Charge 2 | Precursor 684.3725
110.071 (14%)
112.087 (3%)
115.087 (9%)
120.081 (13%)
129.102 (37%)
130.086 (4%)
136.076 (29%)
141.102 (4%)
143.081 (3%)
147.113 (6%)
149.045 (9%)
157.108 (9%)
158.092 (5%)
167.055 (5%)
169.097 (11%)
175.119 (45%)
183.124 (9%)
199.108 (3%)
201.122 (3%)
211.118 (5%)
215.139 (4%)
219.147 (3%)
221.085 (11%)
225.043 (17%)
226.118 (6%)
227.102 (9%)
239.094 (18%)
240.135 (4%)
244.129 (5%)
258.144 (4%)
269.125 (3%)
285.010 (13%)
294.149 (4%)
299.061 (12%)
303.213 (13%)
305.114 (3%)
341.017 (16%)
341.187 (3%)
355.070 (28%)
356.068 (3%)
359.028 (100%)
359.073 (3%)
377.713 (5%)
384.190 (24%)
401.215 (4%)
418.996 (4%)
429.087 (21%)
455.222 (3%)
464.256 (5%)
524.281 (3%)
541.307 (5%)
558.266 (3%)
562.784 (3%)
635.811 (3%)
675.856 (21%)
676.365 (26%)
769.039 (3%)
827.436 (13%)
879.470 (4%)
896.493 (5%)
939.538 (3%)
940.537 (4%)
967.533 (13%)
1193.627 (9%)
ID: RAALEAAAAAAPER
Est. probability: 0.90
Calculated mass: 1366.7317 Da
Precursor error: -0.9 ppm
Matched intensity: 26%
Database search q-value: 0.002
Taxon: Homo sapiens
Precursor neutral mass: 1366.730 Da
Order not fixed by the main ion series: R1-E5, P12-E13
What each peak is:
imm. R-NH3: 112.087
y1-H2O: 157.108
y1-NH3: 158.092
y1: 175.119
b2-NH3: 211.118
internal-AAP: 240.135
b8 2+: 377.713
y3-NH3: 384.190
y3: 401.215
y4-NH3: 455.222
b5-NH3: 524.281
b5: 541.307
precursor-NH3 2+: 675.856
y9: 827.436
b10-NH3: 879.470
b10: 896.493
a11: 939.538
b11: 967.533
b13: 1193.627

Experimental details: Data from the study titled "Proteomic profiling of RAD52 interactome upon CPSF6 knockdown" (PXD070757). The sample was obtained from Homo sapiens. Recorded for this sample: strain: HEK293T; material: cells; genotype: control shRNA; treatment: RAD52-FLAG bait; extract: anti-FLAG immunoprecipitation. The digestion used trypsin. The peptide ions were fragmented by HCD; the mass spectrometer was Q Exactive.